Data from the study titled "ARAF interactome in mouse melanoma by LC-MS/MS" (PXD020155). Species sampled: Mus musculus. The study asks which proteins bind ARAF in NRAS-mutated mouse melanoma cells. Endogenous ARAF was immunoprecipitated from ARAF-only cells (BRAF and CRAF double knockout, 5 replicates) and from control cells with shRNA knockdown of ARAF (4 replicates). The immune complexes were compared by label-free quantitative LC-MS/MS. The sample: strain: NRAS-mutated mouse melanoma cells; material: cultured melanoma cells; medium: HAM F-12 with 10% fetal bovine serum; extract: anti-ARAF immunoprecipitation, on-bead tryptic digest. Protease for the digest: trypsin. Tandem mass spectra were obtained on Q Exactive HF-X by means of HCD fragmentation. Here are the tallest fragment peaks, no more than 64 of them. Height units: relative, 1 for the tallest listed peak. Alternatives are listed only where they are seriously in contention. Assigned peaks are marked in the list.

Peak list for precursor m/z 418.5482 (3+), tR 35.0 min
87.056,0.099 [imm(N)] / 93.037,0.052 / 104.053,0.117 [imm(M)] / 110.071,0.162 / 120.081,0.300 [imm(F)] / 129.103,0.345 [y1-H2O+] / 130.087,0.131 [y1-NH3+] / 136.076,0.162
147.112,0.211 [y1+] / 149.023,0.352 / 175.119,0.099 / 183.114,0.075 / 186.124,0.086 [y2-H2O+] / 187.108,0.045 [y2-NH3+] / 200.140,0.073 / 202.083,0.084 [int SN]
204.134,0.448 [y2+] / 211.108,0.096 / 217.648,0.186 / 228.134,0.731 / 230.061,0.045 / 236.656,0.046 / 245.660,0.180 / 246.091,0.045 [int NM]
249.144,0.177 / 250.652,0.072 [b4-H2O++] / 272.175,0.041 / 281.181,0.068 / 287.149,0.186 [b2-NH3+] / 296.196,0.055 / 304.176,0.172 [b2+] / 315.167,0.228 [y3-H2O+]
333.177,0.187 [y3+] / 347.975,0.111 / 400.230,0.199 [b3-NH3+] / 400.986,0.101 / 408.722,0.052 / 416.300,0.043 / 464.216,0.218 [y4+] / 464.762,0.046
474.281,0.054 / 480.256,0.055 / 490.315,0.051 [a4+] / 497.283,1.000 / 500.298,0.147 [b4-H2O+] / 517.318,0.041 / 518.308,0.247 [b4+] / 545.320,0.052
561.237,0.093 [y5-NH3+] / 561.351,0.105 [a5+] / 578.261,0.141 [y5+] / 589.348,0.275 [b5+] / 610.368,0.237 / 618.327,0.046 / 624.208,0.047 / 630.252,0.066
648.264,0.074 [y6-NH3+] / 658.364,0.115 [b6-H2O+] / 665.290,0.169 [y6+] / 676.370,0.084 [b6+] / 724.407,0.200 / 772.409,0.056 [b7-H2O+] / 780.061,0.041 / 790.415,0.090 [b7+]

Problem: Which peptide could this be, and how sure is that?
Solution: {"FRLTASNMEGK": "99%"}

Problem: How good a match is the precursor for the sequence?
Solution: The m/z calculates to 418.5484, so the error is -0.5 ppm.

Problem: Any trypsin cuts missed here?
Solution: Number missed: 1, directly after R2.